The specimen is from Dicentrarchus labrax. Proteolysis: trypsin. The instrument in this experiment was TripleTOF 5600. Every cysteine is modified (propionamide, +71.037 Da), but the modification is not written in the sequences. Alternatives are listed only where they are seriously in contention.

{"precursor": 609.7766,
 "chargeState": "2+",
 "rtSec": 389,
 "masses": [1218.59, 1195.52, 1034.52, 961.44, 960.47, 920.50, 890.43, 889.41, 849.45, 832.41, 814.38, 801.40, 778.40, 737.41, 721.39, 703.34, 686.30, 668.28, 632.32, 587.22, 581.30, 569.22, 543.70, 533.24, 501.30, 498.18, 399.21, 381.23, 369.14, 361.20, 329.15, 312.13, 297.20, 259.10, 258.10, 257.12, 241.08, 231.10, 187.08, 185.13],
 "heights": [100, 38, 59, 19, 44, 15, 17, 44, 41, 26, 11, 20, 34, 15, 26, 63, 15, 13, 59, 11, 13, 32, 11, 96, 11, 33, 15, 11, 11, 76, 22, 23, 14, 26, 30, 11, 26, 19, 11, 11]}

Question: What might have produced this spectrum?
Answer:
#1 EEAGEAVGDWR [fairly high]

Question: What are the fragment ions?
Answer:
a2	231.10
b2-H2O	241.08
internal AGEA	329.15
y2	361.20
b4-H2O	369.14
b5-H2O	498.18
y4	533.24
b6-H2O	569.22
b6	587.22
y5	632.32
b7-H2O	668.28
b7	686.30
y6	703.34
y7-H2O	814.38
y7	832.41
y8	889.41
y9	960.47

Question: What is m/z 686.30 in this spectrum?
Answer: Ion b7 is the peak at m/z 686.30: the first 7 residues (EEAGEAV), charge 1+.

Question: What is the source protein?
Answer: Troponin I2, fast skeletal type (A0A8P4K913), residues 137 to 147.